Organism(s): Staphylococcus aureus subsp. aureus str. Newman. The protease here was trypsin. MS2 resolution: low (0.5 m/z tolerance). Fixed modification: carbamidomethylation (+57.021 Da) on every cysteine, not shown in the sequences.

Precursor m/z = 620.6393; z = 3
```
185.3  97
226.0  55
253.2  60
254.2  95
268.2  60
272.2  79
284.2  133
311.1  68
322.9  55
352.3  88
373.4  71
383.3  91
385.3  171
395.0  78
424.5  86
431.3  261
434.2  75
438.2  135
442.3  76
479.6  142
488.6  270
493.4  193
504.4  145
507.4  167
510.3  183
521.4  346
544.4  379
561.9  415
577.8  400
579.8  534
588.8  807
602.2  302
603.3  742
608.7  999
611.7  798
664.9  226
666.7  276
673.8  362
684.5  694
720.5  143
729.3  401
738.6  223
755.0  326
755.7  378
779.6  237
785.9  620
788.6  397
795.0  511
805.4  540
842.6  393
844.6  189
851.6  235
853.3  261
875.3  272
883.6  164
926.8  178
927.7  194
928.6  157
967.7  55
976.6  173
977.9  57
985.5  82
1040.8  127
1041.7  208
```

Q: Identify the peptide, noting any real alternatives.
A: ASLIEAVAETSDELM[Oxidation]EK[Label:13C(6)15N(2)] (prob. 0.99)

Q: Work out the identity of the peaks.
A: 284.2 (y2); 431.3 (y3); 544.4 (y4); 788.6 (y6); 395.0 (y6^2); 875.3 (y7); 438.2 (y7^2); 976.6 (y8); 488.6 (y8^2); 588.8 (y10^2); 673.8 (y12^2); 738.6 (y13^2); 795.0 (y14^2); 851.6 (y15^2); 272.2 (b3); 385.3 (b4); 684.5 (b7); 985.5 (b10); 493.4 (b10^2); 853.3 (b16^2); 664.9 (y12-H2O^2); 254.2 (b3-H2O); 967.7 (b10-H2O); 844.6 (b16-H2O^2)

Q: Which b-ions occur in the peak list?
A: b3, b4, b7, b10 and b16.

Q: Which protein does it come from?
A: Elongation factor G (fusA, A6QEJ9), residues 212 to 228.

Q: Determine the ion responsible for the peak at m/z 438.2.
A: At m/z 438.2 the ion is y7^2, which denotes the last 7 residues (SDELMEK), charge 2+.